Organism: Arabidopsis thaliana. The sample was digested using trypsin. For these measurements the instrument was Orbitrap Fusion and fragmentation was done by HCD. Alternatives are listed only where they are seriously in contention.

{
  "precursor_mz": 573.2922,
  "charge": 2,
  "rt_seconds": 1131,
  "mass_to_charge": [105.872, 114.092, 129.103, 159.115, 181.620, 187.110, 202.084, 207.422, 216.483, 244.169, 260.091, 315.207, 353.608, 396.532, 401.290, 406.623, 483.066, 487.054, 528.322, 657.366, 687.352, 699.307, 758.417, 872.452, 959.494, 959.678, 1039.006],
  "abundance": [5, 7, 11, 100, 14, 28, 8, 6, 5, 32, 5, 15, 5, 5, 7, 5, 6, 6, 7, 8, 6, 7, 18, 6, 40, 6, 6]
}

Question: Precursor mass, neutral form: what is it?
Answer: 1144.570 Da, from (m/z − 1.00728) × 2.

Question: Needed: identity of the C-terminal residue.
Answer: K, that is, lysine.

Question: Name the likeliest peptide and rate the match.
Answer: SVSNTENVAPK (confidence 99%)

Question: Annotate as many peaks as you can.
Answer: 129.103 y_1-H2O; 159.115 a_2; 187.110 b_2; 202.084 internal SN; 244.169 y_2; 315.207 y_3; 528.322 y_5; 657.366 y_6; 758.417 y_7; 872.452 y_8; 959.494 y_9